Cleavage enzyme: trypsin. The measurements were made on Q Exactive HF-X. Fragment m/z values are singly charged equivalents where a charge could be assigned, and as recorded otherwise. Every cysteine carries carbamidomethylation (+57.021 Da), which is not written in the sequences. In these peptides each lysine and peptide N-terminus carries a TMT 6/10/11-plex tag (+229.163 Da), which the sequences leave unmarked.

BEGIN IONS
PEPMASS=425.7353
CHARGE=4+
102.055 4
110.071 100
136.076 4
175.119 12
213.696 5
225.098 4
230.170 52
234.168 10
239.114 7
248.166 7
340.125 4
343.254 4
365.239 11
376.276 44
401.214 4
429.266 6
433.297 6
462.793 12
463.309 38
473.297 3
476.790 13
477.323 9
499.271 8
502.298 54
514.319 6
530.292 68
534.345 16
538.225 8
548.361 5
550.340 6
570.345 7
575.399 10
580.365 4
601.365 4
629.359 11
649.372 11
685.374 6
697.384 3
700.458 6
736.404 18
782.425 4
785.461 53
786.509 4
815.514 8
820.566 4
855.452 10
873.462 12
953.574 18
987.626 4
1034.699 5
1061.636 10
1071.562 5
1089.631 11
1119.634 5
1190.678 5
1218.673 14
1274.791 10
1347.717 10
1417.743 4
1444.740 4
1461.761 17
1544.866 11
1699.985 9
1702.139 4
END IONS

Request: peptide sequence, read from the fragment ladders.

From precursor m/z 425.7353 and charge 4+, the neutral mass comes to 1698.912 Da.

y ions in order from the C-terminus, measured from water plus a proton (19.018):
y1 376.276: +357.258 = K(+229.16)
y2 463.309: +87.033 = S
y3 534.345: +71.036 = A
y4 649.372: +115.027 = D
y5 736.404: +87.032 = S
y6 873.462: +137.058 = H
y8 1071.562: +198.100 = a gap that fits P + T (order open)
From: last y ion; to: whole peptide (MH+); difference: 628.36 = an unassigned stretch

Reading the b ions from the N-terminus, with a proton (1.007) as the start:
b2 530.292: +529.285 = a gap that fits H + Y, or N + W, after taking off the terminal +229.16 (order open)
b3 629.359: +99.067 = V

The steps fix [529.285]V[198.100]HSDASK, where a mass stands for residues that they leave open.

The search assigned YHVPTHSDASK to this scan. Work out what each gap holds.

529.285: [+229.1629]-YH, 529.285 by calculation
198.100: PT, 198.100 by calculation
Its calculated mass is 1698.910 Da, and the precursor gives 1698.912.

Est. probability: 99%
Peak identities: imm(H) (110.071); imm(Y) (136.076); int HS (225.098); tag ion (230.170); int TH (239.114); int HSD (340.125); a1 (365.239); y1 (376.276); y2 (463.309); a2 (502.298); b2 (530.292); y3 (534.345); int PTHSD (538.225); a3 (601.365); b3 (629.359); y4 (649.372); y5 (736.404); y6-H2O (855.452); y6 (873.462); y8 (1071.562)